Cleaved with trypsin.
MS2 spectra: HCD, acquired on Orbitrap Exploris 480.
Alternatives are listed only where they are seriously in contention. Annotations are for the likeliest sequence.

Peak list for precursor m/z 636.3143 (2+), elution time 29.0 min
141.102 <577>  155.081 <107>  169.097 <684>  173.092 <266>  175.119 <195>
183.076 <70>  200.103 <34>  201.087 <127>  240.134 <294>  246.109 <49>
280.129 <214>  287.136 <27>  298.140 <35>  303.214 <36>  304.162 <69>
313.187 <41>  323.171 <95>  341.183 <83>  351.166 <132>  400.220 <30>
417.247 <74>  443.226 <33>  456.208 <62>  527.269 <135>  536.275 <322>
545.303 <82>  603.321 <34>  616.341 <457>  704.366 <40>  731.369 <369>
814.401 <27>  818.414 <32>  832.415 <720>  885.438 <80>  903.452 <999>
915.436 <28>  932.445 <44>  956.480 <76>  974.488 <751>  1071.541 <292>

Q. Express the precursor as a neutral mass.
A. Applying (m/z − 1.00728) × 2 yields 1270.614 Da.

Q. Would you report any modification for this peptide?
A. Modifications to report: none.

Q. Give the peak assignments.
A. 175.119 y1 +R, 304.162 y2 +E, 417.247 y3 +I, 545.303 y4 +Q, 616.341 y5 +A, 731.369 y6 +D, 832.415 y7 +T, 903.452 y8 +A, 974.488 y9 +A, 1071.541 y10 +P, 536.275 y10^2+, 201.087 b2 +EA, 298.140 b3 +P, 287.136 y2-NH3, 400.220 y3-NH3, 814.401 y7-H2O, 885.438 y8-H2O, 443.226 y8-H2O^2+, 956.480 y9-H2O, 527.269 y10-H2O^2+, 183.076 b2-H2O, 280.129 b3-H2O, 351.166 b4-H2O, 173.092 a2, 141.102 int AP-CO, 169.097 int AP, 200.103 int AQ, 240.134 int APA, 313.187 int AQI, 341.183 int PAAT, 456.208 int PAATD

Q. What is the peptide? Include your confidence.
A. EAPAATDAQIER [almost certain]

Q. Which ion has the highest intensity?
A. The peak at m/z 903.452 belongs to y8, i.e. the last 8 residues (ATDAQIER), charge 1+.